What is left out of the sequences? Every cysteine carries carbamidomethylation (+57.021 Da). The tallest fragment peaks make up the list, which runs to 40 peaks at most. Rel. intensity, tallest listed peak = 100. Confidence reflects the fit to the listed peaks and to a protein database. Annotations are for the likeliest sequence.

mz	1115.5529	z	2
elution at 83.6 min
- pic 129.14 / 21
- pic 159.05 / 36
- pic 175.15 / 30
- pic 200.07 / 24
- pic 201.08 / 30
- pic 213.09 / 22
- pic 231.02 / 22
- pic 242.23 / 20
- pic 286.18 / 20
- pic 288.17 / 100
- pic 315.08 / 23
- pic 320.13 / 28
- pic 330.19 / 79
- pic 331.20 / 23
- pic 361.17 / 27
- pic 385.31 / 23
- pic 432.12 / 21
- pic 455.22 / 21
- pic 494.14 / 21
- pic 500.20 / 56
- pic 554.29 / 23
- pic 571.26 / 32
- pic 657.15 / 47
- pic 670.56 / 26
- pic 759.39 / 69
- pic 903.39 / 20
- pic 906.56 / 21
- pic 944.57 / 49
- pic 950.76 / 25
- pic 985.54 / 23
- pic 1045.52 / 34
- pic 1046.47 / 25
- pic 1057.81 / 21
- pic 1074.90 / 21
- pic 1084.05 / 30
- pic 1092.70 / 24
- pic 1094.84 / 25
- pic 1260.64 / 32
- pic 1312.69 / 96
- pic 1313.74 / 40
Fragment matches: y1 (175.15), y2 (288.17), y7 (759.39), y9 (944.57), y10 (1045.52), y13 (1312.69), y13^2 (657.15), b2 (231.02), b3 (330.19), b5 (500.20), y3-H2O (385.31), b2-H2O (213.09), a6 (571.26), y10 M+1 (1046.47), y13 M+1 (1313.74)
Ranked matches:
- DDVLGVFGDPAVTGKPSGDDLR, 0.90
Mods: none
Elemental formula: C96H152N26O35
Intensity explained: 55%
Bond coverage: 9 of 21
Observed mass: 2229.091 Da
Order not shown by the fragments: L4-G5, V6-D9, P10-V12, G14-K15, P16-D20

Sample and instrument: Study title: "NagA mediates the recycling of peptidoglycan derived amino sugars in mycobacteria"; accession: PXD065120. The sample is from Mycolicibacterium smegmatis. Sample details: material: whole cells; medium: Middlebrook 7H9; time: mid-exponential phase (OD600 0.8); genotype: nagA deletion mutant. Cleaved with trypsin. These spectra were measured on Orbitrap Fusion. MS2 resolution: low (0.5 m/z tolerance).